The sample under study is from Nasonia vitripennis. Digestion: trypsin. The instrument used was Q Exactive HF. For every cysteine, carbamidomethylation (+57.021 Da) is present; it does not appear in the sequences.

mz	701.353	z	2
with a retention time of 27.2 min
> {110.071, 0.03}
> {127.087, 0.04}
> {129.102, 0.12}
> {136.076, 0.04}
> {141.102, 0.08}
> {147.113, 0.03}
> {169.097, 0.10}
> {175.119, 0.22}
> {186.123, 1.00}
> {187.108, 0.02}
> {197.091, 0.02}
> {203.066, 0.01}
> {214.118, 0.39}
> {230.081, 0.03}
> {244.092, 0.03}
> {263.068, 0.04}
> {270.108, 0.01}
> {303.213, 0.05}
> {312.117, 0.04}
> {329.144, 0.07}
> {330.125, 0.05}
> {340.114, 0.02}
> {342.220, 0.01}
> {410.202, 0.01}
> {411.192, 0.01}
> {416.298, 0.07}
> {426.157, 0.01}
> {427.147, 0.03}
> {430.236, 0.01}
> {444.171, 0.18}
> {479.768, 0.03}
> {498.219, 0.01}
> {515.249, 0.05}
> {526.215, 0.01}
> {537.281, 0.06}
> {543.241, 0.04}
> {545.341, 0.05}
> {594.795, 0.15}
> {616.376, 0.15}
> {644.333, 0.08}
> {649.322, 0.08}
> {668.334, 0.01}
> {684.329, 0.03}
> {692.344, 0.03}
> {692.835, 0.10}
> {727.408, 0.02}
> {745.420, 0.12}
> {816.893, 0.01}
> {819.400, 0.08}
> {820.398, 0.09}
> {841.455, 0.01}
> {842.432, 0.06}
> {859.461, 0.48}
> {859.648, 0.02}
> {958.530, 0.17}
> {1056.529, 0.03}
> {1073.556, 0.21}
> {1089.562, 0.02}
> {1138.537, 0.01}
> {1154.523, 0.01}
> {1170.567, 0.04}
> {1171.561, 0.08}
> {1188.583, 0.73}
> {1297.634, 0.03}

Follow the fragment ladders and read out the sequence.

A neutral mass of 1400.691 Da follows from the precursor at m/z 701.353 with charge 2+.

y ladder as read from the C-terminus, with water plus a proton (19.018) as the base:
y1 175.119: +156.101 = R
y2 303.213: +128.094 = K
y3 416.298: +113.085 = L/I
y4 545.341: +129.043 = E
y5 616.376: +71.035 = A
y6 745.420: +129.044 = E
y7 859.461: +114.041 = N
y8 958.530: +99.069 = V
y9 1073.556: +115.026 = D
y10 1188.583: +115.027 = D
Delta mass, final y ion to intact peptide (MH+): 213.12 = possibly G + R, or N + V

b series, read from the N-terminus, beginning at a proton (1.007):
b2 214.118: +213.111 = possibly G + R, or N + V
b3 329.144: +115.026 = D
b4 444.171: +115.027 = D
b5 543.241: +99.070 = V

Putting the steps together: <213.111>DDVNEAELKR. This is not a full sequence. I and L are not distinguished.

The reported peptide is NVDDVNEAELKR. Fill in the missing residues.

213.111: NV, 213.111 by calculation
Calculated mass 1400.690 Da; observed 1400.691 Da.

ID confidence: near certain, 99%
Fragment matches: y1 = 175.119, a2 = 186.123, b2-NH3 = 197.091, b2 = 214.118, NE internal = 244.092, y2 = 303.213, b3-NH3 = 312.117, b3 = 329.144, y3 = 416.298, b4-H2O = 426.157, b4-NH3 = 427.147, y7++ = 430.236, b4 = 444.171, y8++ = 479.768, a5 = 515.249, b5-NH3 = 526.215, y9++ = 537.281, b5 = 543.241, y4 = 545.341, y10++ = 594.795, y5 = 616.376, y11++ = 644.333, p-H2O++ = 692.344, p-NH3++ = 692.835, y6-H2O = 727.408, y6 = 745.420, y7-H2O = 841.455, y7-NH3 = 842.432, y7 = 859.461, y8 = 958.530, y9-NH3 = 1056.529, y9 = 1073.556, y10-H2O = 1170.567, y10-NH3 = 1171.561, y10 = 1188.583